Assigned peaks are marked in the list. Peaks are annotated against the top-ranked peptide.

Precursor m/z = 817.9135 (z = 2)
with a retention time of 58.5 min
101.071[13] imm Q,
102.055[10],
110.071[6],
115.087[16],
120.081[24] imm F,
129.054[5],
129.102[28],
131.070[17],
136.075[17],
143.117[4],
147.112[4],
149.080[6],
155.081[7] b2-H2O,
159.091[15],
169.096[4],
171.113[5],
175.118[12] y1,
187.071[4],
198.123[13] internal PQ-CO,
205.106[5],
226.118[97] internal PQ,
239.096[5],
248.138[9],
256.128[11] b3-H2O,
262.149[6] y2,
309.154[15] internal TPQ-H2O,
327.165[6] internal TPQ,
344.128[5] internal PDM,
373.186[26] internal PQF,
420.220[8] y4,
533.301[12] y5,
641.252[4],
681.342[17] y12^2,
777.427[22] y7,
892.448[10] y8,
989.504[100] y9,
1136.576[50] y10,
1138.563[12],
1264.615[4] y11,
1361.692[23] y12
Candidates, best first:
1. ATTPQFPDMILSASR: 0.99
PTMs: none
Mass error: -0.6 ppm
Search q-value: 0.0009
Source protein: Small ribosomal subunit protein RACK1 (RACK1, P63244)
Protein positions: 22-36
Species: Homo sapiens
Measured neutral mass: 1633.812 Da
Order not shown by the fragments: A1-T3, M9-I10, S12-A13

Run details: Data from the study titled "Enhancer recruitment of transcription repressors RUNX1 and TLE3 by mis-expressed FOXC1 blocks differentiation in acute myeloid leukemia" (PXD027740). Species sampled: Homo sapiens. Experimental condition: clinical group: acute myeloid leukemia; treatment: FOXC1 antibody pull-down; extract: RIME immunoprecipitate. Protease for the digest: trypsin. Precursors were fragmented using HCD; instrument: Q Exactive.